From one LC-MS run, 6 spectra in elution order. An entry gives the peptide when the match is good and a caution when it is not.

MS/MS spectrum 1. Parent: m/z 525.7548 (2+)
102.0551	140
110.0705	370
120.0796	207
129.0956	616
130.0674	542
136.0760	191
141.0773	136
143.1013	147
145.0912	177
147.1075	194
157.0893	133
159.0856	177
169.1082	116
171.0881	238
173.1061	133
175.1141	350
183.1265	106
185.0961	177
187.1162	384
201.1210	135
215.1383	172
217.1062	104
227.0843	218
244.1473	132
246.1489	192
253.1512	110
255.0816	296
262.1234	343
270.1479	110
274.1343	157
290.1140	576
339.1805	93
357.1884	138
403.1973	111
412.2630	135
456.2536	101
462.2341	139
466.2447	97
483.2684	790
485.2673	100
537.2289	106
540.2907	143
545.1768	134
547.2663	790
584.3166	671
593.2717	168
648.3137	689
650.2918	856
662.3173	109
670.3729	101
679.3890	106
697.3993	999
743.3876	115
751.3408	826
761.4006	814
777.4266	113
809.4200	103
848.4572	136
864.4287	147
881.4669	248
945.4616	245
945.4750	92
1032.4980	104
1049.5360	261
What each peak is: [(547.2663, "y5"), (274.1343, "y5++"), (648.3137, "y6 +T"), (761.4006, "y7 +L"), (290.1140, "b2 +SW[Oxidation]"), (403.1973, "b3 +L"), (483.2684, "y5-CH4SO"), (584.3166, "y6-CH4SO"), (697.3993, "y7-CH4SO"), (743.3876, "y7-H2O"), (945.4616, "y8-H2O")]
Peptide: SW[Oxidation]LTPM[Oxidation]GAR
How sure: long shot
Also possible: -

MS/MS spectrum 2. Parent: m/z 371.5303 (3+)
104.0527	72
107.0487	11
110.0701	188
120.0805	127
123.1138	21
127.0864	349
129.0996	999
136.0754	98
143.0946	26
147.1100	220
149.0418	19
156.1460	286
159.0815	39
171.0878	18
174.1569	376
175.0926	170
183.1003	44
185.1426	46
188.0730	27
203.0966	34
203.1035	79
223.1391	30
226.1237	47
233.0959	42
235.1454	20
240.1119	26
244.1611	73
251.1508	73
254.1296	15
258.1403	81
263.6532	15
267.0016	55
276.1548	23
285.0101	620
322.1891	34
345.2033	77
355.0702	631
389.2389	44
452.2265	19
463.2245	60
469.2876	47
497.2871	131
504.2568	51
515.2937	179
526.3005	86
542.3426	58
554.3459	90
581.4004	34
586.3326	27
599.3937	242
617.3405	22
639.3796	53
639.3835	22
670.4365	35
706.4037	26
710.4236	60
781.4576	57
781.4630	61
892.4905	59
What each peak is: [(147.1100, "y1 +K"), (276.1548, "y2 +E"), (389.2389, "y3 +L"), (526.3005, "y4 +H"), (263.6532, "y4++"), (639.3835, "y5 +L"), (710.4236, "y6 +A"), (781.4576, "y7 +A"), (258.1403, "y2-H2O"), (892.4905, "y8-H2O"), (175.0926, "a2"), (104.0527, "Imm-M"), (110.0701, "Imm-H")]
Peptide: AMEAALHLEK
How sure: near certain
Also possible: -
PTMs: none | Monoisotopic mass: 1111.5696 Da | Mass error: -0.5 ppm | Bond coverage: 7 of 9

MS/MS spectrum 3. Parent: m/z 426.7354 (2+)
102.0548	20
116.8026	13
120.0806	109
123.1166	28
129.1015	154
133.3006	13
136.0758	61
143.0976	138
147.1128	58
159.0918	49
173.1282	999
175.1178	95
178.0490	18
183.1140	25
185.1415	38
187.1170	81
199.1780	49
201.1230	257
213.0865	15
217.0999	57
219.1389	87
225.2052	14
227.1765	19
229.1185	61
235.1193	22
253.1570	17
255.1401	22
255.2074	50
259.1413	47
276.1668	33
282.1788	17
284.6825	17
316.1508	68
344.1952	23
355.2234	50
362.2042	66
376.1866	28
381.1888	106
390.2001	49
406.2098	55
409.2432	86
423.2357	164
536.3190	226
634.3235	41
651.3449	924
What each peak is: [(175.1178, "y1 +R"), (276.1668, "y2 +T"), (423.2357, "y3 +F"), (536.3190, "y4 +I"), (651.3449, "y5 +D"), (201.1230, "b2 +SI"), (316.1508, "b3 +D"), (259.1413, "y2-NH3"), (406.2098, "y3-NH3"), (634.3235, "y5-NH3"), (183.1140, "b2-H2O"), (173.1282, "a2"), (229.1185, "int. ID"), (376.1866, "int. DIF"), (120.0806, "Imm-F")]
Peptide: SIDIFTR selected as M+1
How sure: near certain
Also possible: -
PTMs: none | Monoisotopic mass: 850.4549 Da | Bond coverage: 5 of 6

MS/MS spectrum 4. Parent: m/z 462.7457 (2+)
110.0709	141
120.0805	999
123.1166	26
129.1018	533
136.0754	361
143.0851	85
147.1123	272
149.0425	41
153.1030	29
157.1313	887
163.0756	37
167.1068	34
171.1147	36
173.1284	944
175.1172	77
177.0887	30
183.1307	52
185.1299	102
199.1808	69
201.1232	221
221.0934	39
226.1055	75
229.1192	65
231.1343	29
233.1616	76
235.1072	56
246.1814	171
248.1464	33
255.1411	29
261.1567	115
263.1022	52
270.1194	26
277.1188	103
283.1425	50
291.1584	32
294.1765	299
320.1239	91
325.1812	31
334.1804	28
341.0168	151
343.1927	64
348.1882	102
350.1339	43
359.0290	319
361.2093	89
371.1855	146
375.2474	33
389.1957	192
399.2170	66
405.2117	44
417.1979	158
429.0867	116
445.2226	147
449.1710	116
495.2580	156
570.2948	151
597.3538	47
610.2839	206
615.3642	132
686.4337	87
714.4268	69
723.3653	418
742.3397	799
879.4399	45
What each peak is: [(147.1123, "y1 +K"), (261.1567, "y2 +N"), (348.1882, "y3 +S"), (495.2580, "y4 +F"), (610.2839, "y5 +D"), (723.3653, "y6 +L"), (201.1232, "b2 +SL"), (129.1018, "y1-H2O"), (173.1284, "a2"), (350.1339, "int. DFS"), (120.0805, "Imm-F")]
Peptide: SLLDFSNK selected as M+1
How sure: near certain
Also possible: -
PTMs: none | Monoisotopic mass: 922.4760 Da | Bond coverage: 6 of 7

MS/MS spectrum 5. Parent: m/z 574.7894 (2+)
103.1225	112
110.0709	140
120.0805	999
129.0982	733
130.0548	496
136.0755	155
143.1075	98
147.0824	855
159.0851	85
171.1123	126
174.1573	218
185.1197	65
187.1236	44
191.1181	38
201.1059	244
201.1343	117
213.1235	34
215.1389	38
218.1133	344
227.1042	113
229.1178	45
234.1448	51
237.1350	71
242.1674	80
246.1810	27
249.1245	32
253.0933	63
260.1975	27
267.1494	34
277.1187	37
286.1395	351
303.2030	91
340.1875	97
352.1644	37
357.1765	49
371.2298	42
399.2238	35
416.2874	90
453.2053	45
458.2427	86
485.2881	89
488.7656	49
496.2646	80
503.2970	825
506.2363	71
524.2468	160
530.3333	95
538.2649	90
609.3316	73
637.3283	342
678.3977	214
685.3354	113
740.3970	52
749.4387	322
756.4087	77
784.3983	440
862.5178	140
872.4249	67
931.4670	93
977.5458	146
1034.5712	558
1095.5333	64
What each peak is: [(218.1133, "y2 +AQ"), (237.1350, "b2 +VH"), (352.1644, "b3 +D"), (453.2053, "b4 +T"), (524.2468, "b5 +A"), (637.3283, "b6 +L"), (784.3983, "b7 +F"), (931.4670, "b8 +F"), (506.2363, "b5-H2O"), (609.3316, "a6"), (756.4087, "a7"), (110.0709, "Imm-H"), (120.0805, "Imm-F")]
Peptide: VHDTALFFAQ
How sure: near certain
Also possible: -
PTMs: none | Monoisotopic mass: 1147.5662 Da | Mass error: -1.7 ppm | Bond coverage: 7 of 9

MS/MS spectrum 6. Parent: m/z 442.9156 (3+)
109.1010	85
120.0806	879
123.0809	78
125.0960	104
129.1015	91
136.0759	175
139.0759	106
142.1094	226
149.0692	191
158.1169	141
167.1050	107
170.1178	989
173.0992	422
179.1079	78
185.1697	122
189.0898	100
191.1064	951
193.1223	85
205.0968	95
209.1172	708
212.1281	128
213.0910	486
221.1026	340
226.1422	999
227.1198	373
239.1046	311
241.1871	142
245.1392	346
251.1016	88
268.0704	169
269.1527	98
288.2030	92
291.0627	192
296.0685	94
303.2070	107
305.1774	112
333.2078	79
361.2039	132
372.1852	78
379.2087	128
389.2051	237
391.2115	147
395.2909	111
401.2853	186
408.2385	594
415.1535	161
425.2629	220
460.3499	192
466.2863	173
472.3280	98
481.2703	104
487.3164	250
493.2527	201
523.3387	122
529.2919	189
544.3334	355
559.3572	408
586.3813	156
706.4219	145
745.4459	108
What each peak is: [(288.2030, "y2 +IR"), (401.2853, "y3 +I"), (472.3280, "y4 +A"), (559.3572, "y5 +S"), (706.4219, "y6 +F"), (205.0968, "b2 +GF"), (120.0806, "Imm-F")]
Peptide: GFVTDVFSAIIR selected as M+2
How sure: very likely
Also possible: -
PTMs: none | Monoisotopic mass: 1323.7187 Da | Bond coverage: 6 of 11

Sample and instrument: Protease: trypsin.